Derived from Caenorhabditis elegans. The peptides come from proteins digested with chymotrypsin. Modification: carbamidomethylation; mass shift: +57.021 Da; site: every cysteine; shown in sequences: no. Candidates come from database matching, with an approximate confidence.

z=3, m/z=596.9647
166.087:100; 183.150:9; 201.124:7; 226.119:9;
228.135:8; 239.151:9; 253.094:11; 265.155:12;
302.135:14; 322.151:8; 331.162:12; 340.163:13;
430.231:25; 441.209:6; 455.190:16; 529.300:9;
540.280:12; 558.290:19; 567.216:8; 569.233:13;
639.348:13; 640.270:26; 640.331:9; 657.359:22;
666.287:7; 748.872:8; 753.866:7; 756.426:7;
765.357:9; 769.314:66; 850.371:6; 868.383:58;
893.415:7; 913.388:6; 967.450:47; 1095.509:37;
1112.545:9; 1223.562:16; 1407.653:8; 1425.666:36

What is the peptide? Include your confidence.
- TTHDNAEVVQKSDVVF | 99%

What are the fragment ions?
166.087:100 y1; 183.150:9 ?; 201.124:7 ?; 226.119:9 ?;
228.135:8 internal VQ; 239.151:9 ?; 253.094:11 internal HD; 265.155:12 y2;
302.135:14 internal SDV; 322.151:8 b3-H2O; 331.162:12 internal KSD; 340.163:13 b3;
430.231:25 internal KSDV; 441.209:6 ?; 455.190:16 b4; 529.300:9 ?;
540.280:12 ?; 558.290:19 ?; 567.216:8 ?; 569.233:13 b5;
639.348:13 ?; 640.270:26 b6; 640.331:9 ?; 657.359:22 ?;
666.287:7 ?; 748.872:8 ?; 753.866:7 b14-H2O++; 756.426:7 ?;
765.357:9 ?; 769.314:66 b7; 850.371:6 b8-H2O; 868.383:58 b8;
893.415:7 ?; 913.388:6 ?; 967.450:47 b9; 1095.509:37 b10;
1112.545:9 ?; 1223.562:16 ?; 1407.653:8 b13-H2O; 1425.666:36 b13

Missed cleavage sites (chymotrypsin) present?
Zero missed sites.

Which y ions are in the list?
y1 and y2.